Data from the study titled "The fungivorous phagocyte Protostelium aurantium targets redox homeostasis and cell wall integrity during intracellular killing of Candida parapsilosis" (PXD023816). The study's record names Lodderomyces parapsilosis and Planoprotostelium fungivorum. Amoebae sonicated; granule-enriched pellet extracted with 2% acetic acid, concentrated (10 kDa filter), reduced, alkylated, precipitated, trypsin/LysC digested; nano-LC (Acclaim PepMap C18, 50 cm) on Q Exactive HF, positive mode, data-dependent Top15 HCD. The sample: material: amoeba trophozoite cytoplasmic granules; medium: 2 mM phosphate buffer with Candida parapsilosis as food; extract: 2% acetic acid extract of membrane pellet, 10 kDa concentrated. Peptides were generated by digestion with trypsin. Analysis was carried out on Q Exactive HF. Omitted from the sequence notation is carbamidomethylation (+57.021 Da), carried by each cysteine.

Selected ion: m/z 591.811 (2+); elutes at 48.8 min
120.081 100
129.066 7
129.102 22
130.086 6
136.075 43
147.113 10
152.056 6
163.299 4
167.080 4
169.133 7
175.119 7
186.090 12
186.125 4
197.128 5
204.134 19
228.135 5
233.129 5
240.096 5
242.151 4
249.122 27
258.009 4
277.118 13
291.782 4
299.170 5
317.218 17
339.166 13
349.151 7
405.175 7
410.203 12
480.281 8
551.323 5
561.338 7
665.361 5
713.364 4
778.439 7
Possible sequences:
1. FEQLNAYLGK - firm
Modifications: none; Share of listed intensity explained: 75%; Backbone bonds with an ion: 8 of 9; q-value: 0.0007; Protein match: Peptidase S53 domain-containing protein (PROFUN_10563, A0A2P6N6U7); Residues: 538-547; Organism: Planoprotostelium fungivorum; Order not shown by the fragments: F1-E2
Peak labels: y1+ 147.113, y2+ 204.134, y3+ 317.218, y4+ 480.281, y5+ 551.323, y6+ 665.361, y7+ 778.439, b2+ 277.118, b3+ 405.175, y1-H2O+ 129.102, y1-NH3+ 130.086, y2-H2O+ 186.125, a2+ 249.122, internal LN 228.135, internal QL 242.151, internal LNA 299.170, internal NAY 349.151, imm(F) 120.081, imm(Y) 136.075